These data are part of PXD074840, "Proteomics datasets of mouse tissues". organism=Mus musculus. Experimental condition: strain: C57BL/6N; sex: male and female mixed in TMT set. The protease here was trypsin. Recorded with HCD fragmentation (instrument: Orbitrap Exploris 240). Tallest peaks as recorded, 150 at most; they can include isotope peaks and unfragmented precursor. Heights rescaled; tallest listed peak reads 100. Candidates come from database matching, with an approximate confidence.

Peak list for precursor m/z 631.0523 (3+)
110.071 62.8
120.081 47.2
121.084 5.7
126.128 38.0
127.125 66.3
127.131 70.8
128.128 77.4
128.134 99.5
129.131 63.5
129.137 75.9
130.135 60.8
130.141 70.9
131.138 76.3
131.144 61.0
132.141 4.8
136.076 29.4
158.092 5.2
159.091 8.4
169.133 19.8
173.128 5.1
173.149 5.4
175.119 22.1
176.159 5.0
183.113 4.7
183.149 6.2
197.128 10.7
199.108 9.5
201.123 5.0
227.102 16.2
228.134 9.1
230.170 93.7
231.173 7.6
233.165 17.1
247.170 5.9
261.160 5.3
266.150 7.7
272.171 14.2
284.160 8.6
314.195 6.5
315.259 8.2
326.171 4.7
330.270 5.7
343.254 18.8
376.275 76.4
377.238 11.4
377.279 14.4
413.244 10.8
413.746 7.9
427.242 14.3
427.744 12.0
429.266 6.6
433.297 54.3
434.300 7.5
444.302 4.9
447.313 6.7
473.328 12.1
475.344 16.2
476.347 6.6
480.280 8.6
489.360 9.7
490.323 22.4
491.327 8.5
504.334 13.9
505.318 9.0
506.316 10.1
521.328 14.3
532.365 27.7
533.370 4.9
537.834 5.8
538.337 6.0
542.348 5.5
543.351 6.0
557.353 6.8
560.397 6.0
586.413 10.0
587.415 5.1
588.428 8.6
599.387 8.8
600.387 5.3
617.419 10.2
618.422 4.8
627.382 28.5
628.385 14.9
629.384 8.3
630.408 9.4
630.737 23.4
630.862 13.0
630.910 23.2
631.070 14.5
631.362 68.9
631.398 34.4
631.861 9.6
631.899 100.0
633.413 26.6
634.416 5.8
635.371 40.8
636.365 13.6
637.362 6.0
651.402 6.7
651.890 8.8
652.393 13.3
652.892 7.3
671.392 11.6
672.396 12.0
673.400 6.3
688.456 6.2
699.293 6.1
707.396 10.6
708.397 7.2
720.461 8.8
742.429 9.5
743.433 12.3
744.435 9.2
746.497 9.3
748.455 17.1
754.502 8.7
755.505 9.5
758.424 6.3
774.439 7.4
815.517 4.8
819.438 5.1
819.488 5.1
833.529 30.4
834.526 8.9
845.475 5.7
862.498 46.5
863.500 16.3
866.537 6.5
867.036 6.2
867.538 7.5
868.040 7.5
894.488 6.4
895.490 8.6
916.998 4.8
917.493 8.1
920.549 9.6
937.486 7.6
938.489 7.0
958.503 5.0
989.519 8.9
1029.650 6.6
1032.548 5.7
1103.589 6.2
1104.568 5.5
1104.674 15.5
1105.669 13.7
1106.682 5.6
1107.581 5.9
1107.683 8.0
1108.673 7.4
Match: K(tmt)YNINPVSLTVGK(tmt) (firm, 98%)
Modified residues: a TMT 6/10/11-plex tag on K1 and a TMT 6/10/11-plex tag on K13
Molecular formula: C81[13C]8H149N19[15N]2O23
Matched intensity: 51%
Bond coverage: 11 of 12
Protein: Alpha-aminoadipic semialdehyde synthase, mitochondrial (Aass, Q99K67)
Position in protein: 523-535
Species: Mus musculus
Fragment annotation:
126.13 → reporter
127.13 → reporter
127.13 → reporter
128.13 → reporter
128.13 → reporter
129.13 → reporter
129.14 → reporter
130.14 → reporter
130.14 → reporter
131.14 → reporter
131.14 → reporter
132.14 → reporter 13C
136.08 → Y immonium
230.17 → whole tag
231.17 → whole tag 13C
266.15 → internal-PVS-H2O
284.16 → internal-PVS
330.27 → a1
376.28 → y1
377.28 → y1 13C
433.30 → y2
434.30 → y2 13C
480.28 → b6++
521.33 → b2
532.37 → y3
533.37 → y3 13C
633.41 → y4
634.42 → y4 13C
635.37 → b3
671.39 → b10-H2O++
720.46 → a4
746.50 → y5
748.46 → b4
815.52 → y6-H2O
833.53 → y6
834.53 → y6 13C
845.48 → b5-NH3
862.50 → b5
863.50 → b5 13C
1029.65 → y8